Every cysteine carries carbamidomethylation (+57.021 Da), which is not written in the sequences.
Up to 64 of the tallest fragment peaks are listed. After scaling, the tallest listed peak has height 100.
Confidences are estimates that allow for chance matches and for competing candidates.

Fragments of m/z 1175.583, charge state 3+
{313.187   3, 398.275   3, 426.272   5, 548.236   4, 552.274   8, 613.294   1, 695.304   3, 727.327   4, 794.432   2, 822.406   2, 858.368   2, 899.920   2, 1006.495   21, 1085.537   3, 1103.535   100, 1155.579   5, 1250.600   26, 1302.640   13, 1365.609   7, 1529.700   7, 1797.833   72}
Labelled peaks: y10 = 1006.495 | y11 +P = 1103.535 | y11++ = 552.274 | y12 +F = 1250.600 | y13 +D = 1365.609 | y17 = 1797.833 | b4 = 313.187 | b5 +I = 426.272 | b9 = 794.432 | y11-H2O = 1085.537 | a5 = 398.275 | int. PATYD = 548.236 | int. PATYDF = 695.304
Best candidate: AALGIPAEAPNIEGYLFPATYDFPPGTSATDMVK (prob. 0.60) or anything else (prob. 0.40)
Precursor neutral mass: 3523.727 Da

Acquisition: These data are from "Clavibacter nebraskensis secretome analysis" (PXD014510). Organism: Clavibacter nebraskensis NCPPB 2581. Conditions of this sample: material: bacterial secretome; strain: DOAB232 (weakly aggressive); medium: tomato xylem sap (non-host). Peptides were generated by digestion with trypsin. Source instrument: Q Exactive.